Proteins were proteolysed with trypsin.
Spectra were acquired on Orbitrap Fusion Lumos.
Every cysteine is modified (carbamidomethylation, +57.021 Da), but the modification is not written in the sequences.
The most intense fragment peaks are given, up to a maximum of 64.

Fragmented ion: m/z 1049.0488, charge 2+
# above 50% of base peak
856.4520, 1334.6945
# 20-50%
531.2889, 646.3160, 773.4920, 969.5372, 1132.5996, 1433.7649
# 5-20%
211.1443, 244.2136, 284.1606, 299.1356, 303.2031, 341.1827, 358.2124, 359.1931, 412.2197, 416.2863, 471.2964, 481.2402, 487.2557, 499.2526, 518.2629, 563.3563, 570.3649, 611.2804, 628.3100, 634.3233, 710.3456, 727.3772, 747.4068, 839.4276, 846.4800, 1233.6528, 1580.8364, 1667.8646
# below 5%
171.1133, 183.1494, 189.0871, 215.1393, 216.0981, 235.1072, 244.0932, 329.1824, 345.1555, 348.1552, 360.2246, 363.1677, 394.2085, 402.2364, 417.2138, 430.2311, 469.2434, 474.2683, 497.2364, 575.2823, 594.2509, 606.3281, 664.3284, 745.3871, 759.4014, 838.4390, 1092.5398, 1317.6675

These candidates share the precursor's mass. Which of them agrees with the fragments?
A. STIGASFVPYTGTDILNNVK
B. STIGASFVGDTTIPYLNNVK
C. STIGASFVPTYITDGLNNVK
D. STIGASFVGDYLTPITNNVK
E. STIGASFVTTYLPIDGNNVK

STIGASFVTTYLPIDGNNVK, candidate E. b and y ions matched: 10 for A, 10 for B, 11 for C, 10 for D and 17 for E.

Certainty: very high
Peak annotations: int(IG) at 171.1133 | int(LP-CO) at 183.1494 | b2 at 189.0871 | int(LP) at 211.1443 | int(TI) at 215.1393 | int(GAS) at 216.0981 | int(SF) at 235.1072 | b3-H2O at 284.1606 | int(IGAS) at 329.1824 | b4-H2O at 341.1827 | b4 at 359.1931 | y3 at 360.2246 | int(GASF) at 363.1677 | a5 at 402.2364 | b5-H2O at 412.2197 | b5 at 430.2311 | y4 at 474.2683 | int(PIDGN) at 497.2364 | b6-H2O at 499.2526 | y5 at 531.2889 | int(PIDGNN) at 611.2804 | y6-H2O at 628.3100 | y6 at 646.3160 | b7 at 664.3284 | b8-H2O at 745.3871 | y7 at 759.4014 | y8-H2O at 838.4390 | y8-NH3 at 839.4276 | y8 at 856.4520 | y9 at 969.5372 | y10 at 1132.5996 | y11 at 1233.6528 | y12-NH3 at 1317.6675 | y12 at 1334.6945 | y13 at 1433.7649 | y14 at 1580.8364 | y15 at 1667.8646